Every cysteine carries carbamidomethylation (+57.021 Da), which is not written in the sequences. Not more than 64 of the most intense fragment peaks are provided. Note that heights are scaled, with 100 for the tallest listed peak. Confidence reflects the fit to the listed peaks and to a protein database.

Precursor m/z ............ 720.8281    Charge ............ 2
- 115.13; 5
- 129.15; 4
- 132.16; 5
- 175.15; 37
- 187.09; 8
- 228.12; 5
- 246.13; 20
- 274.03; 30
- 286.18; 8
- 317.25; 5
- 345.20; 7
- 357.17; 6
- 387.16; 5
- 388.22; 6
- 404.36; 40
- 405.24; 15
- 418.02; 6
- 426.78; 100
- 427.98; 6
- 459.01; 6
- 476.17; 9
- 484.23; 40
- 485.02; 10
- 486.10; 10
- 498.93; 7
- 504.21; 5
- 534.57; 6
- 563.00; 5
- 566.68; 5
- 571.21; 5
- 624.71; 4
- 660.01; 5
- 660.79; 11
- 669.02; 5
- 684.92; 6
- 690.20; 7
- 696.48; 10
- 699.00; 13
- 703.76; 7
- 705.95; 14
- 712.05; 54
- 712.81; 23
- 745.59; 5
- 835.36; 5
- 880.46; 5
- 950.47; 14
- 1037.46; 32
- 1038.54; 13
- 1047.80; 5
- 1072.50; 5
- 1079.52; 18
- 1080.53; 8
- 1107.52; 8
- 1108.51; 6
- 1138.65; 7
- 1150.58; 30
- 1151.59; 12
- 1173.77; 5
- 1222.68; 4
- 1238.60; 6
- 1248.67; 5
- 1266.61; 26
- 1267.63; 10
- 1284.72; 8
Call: SWAEDRYETQR
Confidence: 99%
Close rivals: none in contention
Modified residues: none
Elemental formula: C61H89N19O22
Calculated monoisotopic mass: 1439.6430 Da
Error: -0.9 ppm
Explained intensity: 69%
Bond coverage: 8 of 10
Observed mass: 1439.642 Da
Assigned peaks: 175.15 = y1 | 404.36 = y3 | 696.48 = y5 | 426.78 = y6^2 | 484.23 = y7^2 | 274.03 = b2 | 345.20 = b3 | 1037.46 = b8 | 1138.65 = b9 | 1266.61 = b10 | 286.18 = y2-17 | 387.16 = y3-17 | 835.36 = y6-17 | 950.47 = y7-17 | 1079.52 = y8-17 | 1150.58 = y9-17 | 571.21 = b5-18 | 1248.67 = b10-18 | 246.13 = a2 | 317.25 = a3 | 880.46 = a7 | 1238.60 = a10 | 712.05 = parent-18^2 | 405.24 = y3 isotope | 1038.54 = b8 isotope | 1080.53 = y8-17 isotope | 1151.59 = y9-17 isotope | 1267.63 = b10 isotope

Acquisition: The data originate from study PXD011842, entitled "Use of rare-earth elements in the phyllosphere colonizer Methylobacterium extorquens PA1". Sample: Methylorubrum extorquens PA1. Experimental condition: strain: PA1; material: bacterial cells; setting: in planta (Arabidopsis thaliana phyllosphere). The proteins underwent trypsin digestion. Note that the data were acquired on Orbitrap Fusion with HCD fragmentation. MS2 resolution: low (0.5 m/z tolerance).